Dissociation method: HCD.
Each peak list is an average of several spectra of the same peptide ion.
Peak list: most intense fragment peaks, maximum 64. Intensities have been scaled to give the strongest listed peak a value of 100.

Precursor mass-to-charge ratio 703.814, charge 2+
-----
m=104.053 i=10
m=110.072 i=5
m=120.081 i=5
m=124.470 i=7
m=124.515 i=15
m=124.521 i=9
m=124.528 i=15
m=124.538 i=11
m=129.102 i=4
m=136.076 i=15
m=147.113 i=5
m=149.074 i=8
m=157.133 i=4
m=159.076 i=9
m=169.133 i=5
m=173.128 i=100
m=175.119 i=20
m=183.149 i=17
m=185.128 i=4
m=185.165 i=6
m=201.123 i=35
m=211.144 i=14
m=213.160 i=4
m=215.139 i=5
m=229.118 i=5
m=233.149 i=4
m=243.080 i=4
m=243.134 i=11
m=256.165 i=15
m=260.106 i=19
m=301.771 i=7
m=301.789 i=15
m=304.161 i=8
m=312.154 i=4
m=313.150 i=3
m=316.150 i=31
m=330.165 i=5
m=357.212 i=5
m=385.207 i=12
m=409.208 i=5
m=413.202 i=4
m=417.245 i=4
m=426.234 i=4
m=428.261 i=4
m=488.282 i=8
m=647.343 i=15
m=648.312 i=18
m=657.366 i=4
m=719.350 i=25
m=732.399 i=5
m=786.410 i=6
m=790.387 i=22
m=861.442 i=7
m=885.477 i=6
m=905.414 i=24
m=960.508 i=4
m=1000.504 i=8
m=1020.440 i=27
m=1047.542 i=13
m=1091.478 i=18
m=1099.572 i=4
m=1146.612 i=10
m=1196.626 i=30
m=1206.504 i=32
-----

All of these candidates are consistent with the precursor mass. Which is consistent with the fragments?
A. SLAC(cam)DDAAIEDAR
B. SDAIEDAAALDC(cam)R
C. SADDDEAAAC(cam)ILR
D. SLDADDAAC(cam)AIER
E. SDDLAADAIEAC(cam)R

SLDADDAAC(cam)AIER (D). Compare the matched b and y ions: 3 for A, 2 for B, 2 for C, 13 for D and 4 for E.

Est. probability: 0.99
Peak identities: internal AI-CO 157.133; a2 173.128; y1 175.119; internal AI 185.128; b2 201.123; internal IE-CO 215.139; internal LD 229.118; internal IE 243.134; y2 304.161; b3 316.150; y3 417.245; y4 488.282; y5 648.312; y6 719.350; y7 790.387; y8 905.414; y9 1020.440; y10 1091.478; y11 1206.504